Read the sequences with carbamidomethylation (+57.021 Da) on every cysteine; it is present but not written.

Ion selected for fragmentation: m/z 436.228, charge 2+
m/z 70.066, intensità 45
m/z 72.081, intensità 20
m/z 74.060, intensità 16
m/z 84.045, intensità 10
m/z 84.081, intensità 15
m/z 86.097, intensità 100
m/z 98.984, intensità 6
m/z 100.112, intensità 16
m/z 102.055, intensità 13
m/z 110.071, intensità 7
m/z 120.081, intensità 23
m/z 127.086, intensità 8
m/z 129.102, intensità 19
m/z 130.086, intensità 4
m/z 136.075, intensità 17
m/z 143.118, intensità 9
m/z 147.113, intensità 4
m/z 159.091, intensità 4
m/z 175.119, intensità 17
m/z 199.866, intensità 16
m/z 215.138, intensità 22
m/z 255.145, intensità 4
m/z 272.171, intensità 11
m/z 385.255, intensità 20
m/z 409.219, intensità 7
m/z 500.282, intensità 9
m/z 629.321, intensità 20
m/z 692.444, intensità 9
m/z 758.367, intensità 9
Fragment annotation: L/I immonium = 86.10, P immonium = 70.07, a2 = 215.14, y3 = 385.26, y5 = 629.32, y1 = 175.12, E immonium = 102.06, y2 = 272.17, E-H2O immonium = 84.05, y6 = 758.37, y4 = 500.28, y2-NH3 = 255.15
Likeliest peptide: LEEDLPR
Confidence: 99%
Theoretical neutral mass: 870.4447 Da | Intensity explained: 58% | Backbone bonds with an ion: 6 of 6 | From protein: Alpha-adducin (ADD1, A0A3Q1MTX3) | Position in protein: 645-651 | Organism: Bos taurus | Order taken from the database: none

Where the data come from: Species of origin: Bos taurus. Digestion protease: trypsin. Which instrument? Q Exactive.